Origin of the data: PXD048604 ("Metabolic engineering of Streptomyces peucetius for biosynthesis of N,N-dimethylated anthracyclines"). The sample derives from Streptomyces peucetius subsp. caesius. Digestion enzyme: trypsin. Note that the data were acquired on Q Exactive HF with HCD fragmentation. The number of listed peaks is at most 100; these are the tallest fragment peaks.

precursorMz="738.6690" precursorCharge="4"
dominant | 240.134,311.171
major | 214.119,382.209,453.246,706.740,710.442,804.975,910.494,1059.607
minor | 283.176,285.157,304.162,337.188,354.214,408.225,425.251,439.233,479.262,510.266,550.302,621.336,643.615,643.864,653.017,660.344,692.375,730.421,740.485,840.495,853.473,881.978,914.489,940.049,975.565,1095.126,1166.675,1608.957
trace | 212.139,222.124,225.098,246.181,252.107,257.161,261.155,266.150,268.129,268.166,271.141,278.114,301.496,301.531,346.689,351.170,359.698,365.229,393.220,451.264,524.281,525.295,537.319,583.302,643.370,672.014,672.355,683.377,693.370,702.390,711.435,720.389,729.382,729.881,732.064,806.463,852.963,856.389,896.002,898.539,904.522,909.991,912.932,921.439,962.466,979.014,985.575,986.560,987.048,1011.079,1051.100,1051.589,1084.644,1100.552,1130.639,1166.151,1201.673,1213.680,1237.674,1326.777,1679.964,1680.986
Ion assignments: 240.134 internal AAP, 311.171 b4+, 382.209 b5+, 1059.607 y20++, 453.246 internal PAAAAA, 706.740 y20+++, 214.119 b3+, 804.975 y14++, 354.214 a5+, 283.176 a4+, 1608.957 y14+, 840.495 y15++, 337.188 internal APAP, 408.225 internal PAPAA, 975.565 y18++, 510.266 internal PAAAQA, 550.302 b7+, 1095.126 y21++, 621.336 b8+, 479.262 b6+, 285.157 internal AAAA, 730.421 y21+++, 940.049 y17++, 439.233 internal PAAAQ, 692.375 b9+, 1011.079 y19++, 985.575 y9+, 1130.639 y22++, 266.150 internal PAP, 904.522 y16++, 898.539 y8+, 1213.680 y11+, 896.002 y16-NH3++, 1201.673 y24++, 271.141 internal AAQ, 1051.100 y20-NH3++, 1084.644 y10+, 1326.777 y12+, 451.264 a6+, 1679.964 y15+, 1166.151 y23++, 246.181 y2+
Best match: AAAPAPAAAAAPAAAQAPK[+57.0215]LEVSPLRGQTVK
P(correct): 75%
Measured neutral mass: 2950.647 Da